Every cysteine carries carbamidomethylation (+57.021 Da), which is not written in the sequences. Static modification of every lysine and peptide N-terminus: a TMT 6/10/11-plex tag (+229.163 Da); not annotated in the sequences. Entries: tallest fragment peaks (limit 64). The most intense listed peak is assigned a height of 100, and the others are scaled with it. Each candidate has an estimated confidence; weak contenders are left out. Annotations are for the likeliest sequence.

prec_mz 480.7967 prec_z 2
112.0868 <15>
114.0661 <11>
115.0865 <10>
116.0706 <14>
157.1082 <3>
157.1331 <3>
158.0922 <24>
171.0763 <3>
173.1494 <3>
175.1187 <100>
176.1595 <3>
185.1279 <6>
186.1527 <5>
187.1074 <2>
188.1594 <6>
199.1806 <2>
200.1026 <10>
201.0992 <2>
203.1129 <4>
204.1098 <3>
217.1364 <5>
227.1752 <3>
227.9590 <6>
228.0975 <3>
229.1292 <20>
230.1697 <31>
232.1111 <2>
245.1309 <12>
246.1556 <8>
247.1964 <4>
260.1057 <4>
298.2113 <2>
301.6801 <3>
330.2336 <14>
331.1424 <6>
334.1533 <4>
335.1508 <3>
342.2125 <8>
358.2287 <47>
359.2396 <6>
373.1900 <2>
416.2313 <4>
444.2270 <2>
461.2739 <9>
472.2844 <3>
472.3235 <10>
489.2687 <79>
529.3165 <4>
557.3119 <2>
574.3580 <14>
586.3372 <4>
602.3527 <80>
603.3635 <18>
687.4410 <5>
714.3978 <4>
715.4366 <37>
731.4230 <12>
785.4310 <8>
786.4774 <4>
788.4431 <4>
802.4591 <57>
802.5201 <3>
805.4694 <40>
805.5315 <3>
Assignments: [(175.1187, "y1 +R"), (246.1556, "y2 +A"), (359.2396, "y3 +I"), (472.3235, "y4 +I"), (489.2687, "b3 +MAG"), (602.3527, "b4 +I"), (715.4366, "b5 +I"), (786.4774, "b6 +A"), (157.1082, "y1-H2O"), (158.0922, "y1-NH3"), (229.1292, "y2-NH3"), (342.2125, "y3-NH3"), (461.2739, "a3"), (574.3580, "a4"), (687.4410, "a5"), (472.2844, "parent-NH3²⁺"), (157.1331, "int. IA-CO"), (185.1279, "int. IA"), (199.1806, "int. II-CO"), (227.1752, "int. II"), (298.2113, "int. IIA"), (112.0868, "immonium R-NH3"), (230.1697, "cleaved tag")]
Hits:
1. MAGIIAR | unlikely, 25%
2. MAGIAIR | unlikely, 5%
3. anything else | likely, 70%
The peaks leave doubt about the order of one residue pair.

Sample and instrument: Derived from Drosophila melanogaster. Recorded for this sample: material: embryos; time: 18-24 h after egg laying; extract: anti-HA immunoprecipitation; mixed conditions: BRWD3-HA IP and Oregon-R control IP, 3 replicates each. The digestion used trypsin. Fragmentation by HCD; spectra measured on Orbitrap Fusion.